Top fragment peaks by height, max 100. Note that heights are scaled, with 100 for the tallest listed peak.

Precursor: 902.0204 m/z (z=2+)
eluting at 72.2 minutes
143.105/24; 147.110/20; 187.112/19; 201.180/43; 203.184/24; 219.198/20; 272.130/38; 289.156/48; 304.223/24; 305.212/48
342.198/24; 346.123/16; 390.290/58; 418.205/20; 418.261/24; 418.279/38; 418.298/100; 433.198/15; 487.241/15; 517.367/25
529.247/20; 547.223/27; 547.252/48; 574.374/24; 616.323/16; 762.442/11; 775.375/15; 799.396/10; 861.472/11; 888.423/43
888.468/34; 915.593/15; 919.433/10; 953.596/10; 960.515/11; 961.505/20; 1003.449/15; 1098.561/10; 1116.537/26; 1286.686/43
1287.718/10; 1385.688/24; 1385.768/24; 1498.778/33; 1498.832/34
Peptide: (itraq8)-LVGILDILDEENR
Probability correct: 0.99
Molecular formula: C72[13C]7H135N20[15N]O26; Monoisotopic mass: 1802.0092 Da; Mass error: +9.4 ppm; Intensity explained: 31%; Bond coverage: 7 of 12; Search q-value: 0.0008
Peak annotations: y_3 418.21; y_4 547.25; y_8 1003.45; y_9 1116.54; b_1 418.30; b_2 517.37; b_6 915.59; y_2-17 272.13; y_4-18 529.25; y_9-18 1098.56; whole tag 305.21

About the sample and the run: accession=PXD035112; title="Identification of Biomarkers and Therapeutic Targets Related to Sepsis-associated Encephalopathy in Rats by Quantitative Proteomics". Sample origin: Rattus norvegicus. Sample conditions: strain: Sprague-Dawley; material: whole brain tissue; time: 24 h after surgery; mixed groups: cecal ligation and puncture sepsis and sham surgery. The protease here was trypsin. Instrument for these spectra: TripleTOF 5600.